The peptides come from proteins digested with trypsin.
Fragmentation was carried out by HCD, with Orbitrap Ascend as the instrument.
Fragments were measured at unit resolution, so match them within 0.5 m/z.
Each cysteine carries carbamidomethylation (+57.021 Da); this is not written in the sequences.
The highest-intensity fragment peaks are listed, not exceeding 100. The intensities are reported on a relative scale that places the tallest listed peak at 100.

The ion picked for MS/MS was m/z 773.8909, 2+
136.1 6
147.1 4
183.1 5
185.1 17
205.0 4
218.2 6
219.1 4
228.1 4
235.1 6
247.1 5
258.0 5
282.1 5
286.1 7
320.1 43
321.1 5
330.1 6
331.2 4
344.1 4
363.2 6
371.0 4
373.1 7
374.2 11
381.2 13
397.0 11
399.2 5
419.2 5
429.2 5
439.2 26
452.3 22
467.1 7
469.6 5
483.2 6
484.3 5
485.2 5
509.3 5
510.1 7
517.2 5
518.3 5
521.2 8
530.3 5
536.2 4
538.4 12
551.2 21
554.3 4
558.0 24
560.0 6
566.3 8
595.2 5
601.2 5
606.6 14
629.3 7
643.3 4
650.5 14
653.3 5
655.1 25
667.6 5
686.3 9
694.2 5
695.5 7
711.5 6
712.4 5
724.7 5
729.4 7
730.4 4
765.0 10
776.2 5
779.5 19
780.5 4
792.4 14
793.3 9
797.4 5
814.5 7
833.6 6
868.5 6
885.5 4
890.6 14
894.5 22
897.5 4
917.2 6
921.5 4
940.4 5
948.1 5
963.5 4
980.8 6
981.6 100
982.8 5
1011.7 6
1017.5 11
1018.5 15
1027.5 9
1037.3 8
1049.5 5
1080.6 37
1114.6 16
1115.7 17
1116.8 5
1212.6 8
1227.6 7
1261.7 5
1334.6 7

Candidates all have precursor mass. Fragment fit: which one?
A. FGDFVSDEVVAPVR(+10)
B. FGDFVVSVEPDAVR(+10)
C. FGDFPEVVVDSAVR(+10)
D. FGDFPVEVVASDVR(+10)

A, that is, FGDFVSDEVVAPVR(+10). Matches (b and y ions) = 16 for A, 9 for B, 7 for C and 8 for D.

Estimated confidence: secure, 99%
Identified fragments: 981.6: y(9); 320.1: b(3); 1080.6: y(10); 439.2: a(4); 894.5: y(8); 452.3: y(4); 551.2: y(5); 779.5: y(7); 185.1: y(1); 650.5: y(6); 381.2: y(3); 538.4: a(5); 765.0: prec-H2O^2; 566.3: b(5); 1227.6: y(11); 467.1: b(4); 982.8: y(9) isotope; 653.3: b(6); 780.5: y(7) isotope; 963.5: y(9)-H2O; 205.0: b(2); 897.5: b(8)